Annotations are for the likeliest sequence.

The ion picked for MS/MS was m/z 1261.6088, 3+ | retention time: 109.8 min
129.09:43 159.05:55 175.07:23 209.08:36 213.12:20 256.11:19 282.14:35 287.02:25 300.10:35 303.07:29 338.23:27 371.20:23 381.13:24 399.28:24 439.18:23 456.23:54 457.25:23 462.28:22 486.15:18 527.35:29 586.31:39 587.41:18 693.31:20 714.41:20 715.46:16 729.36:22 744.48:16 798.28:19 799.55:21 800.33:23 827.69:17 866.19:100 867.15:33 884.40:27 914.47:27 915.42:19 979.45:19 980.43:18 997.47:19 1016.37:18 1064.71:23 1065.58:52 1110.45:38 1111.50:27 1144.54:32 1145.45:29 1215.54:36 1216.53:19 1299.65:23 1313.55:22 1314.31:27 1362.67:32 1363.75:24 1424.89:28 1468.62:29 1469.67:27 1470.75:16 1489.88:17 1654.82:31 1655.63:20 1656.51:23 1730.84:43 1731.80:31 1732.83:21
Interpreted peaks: {"159.05": "imm W", "1730.84": "y16", "1110.45": "b10", "1215.54": "y11", "209.08": "b2", "1362.67": "y12", "1144.54": "y10", "1731.80": "y16 13C", "1654.82": "b15", "1468.62": "b14", "1145.45": "y10 13C", "1469.67": "b14 13C", "884.40": "b8", "338.23": "b3", "914.47": "y8", "1111.50": "b10 13C", "1363.75": "y12 13C", "399.28": "b7^2", "439.18": "b4", "1299.65": "y24-H2O^2", "175.07": "y1", "462.28": "y4", "799.55": "y7", "1655.63": "b15 13C", "1216.53": "y11 13C", "979.45": "b9-H2O", "256.11": "y2-H2O", "997.47": "b9", "1016.37": "y19^2"}
Match: AHETWGDSILGMGLWPDSVPSALFATEDSHLSTVR [confident, 99%]
Mods: none
Calculated mass: 3781.8046 Da
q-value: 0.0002
Order not shown by the fragments: A1-H2, W5-D7, G11-L14, D17-V19, P20-L23, T26-E27, S29-L31, S32-V34

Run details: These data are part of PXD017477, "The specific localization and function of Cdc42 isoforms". Sample from Homo sapiens. Conditions of this sample: strain: HEK; material: cell lysate; extract: GFP-Trap immunoprecipitation, on-bead trypsin/LysC digest; time: 2 days after transfection. enzyme=trypsin. Fragmentation: HCD; instrument: Orbitrap Fusion. Fragment tolerance: 0.5 m/z.